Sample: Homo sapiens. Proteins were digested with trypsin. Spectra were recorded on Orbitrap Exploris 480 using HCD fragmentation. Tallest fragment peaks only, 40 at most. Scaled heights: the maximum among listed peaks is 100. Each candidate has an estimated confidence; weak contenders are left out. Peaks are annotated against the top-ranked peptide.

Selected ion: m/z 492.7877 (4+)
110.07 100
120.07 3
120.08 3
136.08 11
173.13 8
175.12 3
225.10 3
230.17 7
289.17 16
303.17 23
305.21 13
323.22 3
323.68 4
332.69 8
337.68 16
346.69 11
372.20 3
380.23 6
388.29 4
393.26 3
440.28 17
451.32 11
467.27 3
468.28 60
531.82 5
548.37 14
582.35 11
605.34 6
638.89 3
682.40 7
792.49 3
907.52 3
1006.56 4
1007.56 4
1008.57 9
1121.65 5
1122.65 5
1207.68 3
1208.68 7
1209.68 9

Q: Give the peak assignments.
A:
m/z 451.32: y1
m/z 548.37: y2
m/z 792.49: y4
m/z 531.82: y7^2
m/z 582.35: y8^2
m/z 638.89: y9^2
m/z 682.40: y10^2
m/z 468.28: b1
m/z 605.34: b2
m/z 303.17: b2^2
m/z 346.69: b3^2
m/z 337.68: b3-H2O^2
m/z 440.28: a1
m/z 225.10: int. HS
m/z 372.20: int. TGGR
m/z 110.07: Imm-H
m/z 120.08: Imm-F
m/z 136.08: Imm-Y
m/z 305.21: cleaved tag

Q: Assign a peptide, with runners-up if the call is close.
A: [TMTpro]-YHSLTGGRPFPK[TMTpro] (confident)

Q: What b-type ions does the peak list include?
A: b1, b2 and b3.